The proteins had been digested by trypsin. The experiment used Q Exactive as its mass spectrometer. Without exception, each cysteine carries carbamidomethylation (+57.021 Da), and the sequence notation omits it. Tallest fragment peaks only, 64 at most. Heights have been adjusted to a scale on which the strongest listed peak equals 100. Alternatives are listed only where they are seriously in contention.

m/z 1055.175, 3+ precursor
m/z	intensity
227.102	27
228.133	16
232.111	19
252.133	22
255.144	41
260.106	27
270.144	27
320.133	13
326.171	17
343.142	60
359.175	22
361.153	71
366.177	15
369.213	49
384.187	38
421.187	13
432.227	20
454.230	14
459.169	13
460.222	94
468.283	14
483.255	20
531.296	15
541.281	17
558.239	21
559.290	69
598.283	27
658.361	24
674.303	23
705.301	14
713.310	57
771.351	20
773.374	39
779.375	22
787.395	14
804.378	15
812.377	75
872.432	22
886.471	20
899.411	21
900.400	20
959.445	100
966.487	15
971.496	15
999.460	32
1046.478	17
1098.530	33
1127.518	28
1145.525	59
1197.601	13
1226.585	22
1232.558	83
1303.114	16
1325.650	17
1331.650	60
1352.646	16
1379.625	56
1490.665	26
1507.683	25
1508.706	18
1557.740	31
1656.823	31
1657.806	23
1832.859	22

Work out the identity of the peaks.
y2 = 255.144, y3 = 384.187, y4 = 483.255, y5 = 598.283, y6 = 713.310, y7 = 812.377, y8 = 959.445, y9 = 1145.525, y10 = 1232.558, y11 = 1379.625, y12 = 1507.683, y15 = 1832.859, y22 2+ = 1303.114, y23 2+ = 1352.646, b3 = 361.153, b4 = 460.222, b5 = 559.290, b6 = 658.361, b8 = 886.471, b12 = 1331.650, b14 = 1557.740, b14 2+ = 779.375, b15 = 1656.823, y3-H2O = 366.177, y9-H2O = 1127.518, y12-NH3 = 1490.665, b3-H2O = 343.142, b5-H2O = 541.281, a4 = 432.227, a5 = 531.296, PE internal = 227.102, VQ internal = 228.133, CV-CO internal = 232.111, CV internal = 260.106, PEV internal = 326.171, CVV internal = 359.175, FSW internal = 421.187, PEVQ internal = 454.230, DDVE internal = 459.169

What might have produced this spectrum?
VTCVVVDISKDDPEVQFSWFVDDVEVH 99%

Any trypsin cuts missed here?
1; cleavage was missed after K10.